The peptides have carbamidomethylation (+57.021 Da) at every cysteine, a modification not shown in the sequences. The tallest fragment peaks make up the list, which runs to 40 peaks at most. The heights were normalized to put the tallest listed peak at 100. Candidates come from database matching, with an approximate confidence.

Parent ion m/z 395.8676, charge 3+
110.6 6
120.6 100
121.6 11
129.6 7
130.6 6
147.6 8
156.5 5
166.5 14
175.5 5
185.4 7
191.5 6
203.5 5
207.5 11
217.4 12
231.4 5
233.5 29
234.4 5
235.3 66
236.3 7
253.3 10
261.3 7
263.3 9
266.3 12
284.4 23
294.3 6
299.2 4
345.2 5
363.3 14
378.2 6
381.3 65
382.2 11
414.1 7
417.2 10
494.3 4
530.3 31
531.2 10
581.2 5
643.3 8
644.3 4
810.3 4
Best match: IFDDNSIPHK (99%)
PTMs: none
Mass error: -1.4 ppm
Matched intensity: 48%
Bonds covered: 4 of 9
Source protein: Eukaryotic initiation factor 4B (eIF4B, Q7PLL3)
Measured neutral mass: 1184.581 Da
Stretches of unproven order: I1-F2, D3-S6, H9-K10
What each peak is: 120.6 immonium F | 381.3 y(3) | 233.5 a(2) | 284.4 y(2) | 363.3 y(3)-H2O | 266.3 y(2)-H2O | 382.2 y(3) M+1 | 261.3 b(2) | 294.3 b(5)-H2O++ | 494.3 y(4)

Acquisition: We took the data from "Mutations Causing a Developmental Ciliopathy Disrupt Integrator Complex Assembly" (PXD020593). The study covers Drosophila melanogaster and Homo sapiens. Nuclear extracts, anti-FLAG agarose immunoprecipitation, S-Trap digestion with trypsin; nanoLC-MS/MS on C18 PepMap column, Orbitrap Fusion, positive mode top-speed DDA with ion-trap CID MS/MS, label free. Conditions of this sample: strain: S2. Digestion was done with trypsin. Acquisition instrument: Orbitrap Fusion. Fragment m/z values are accurate only to about 0.5.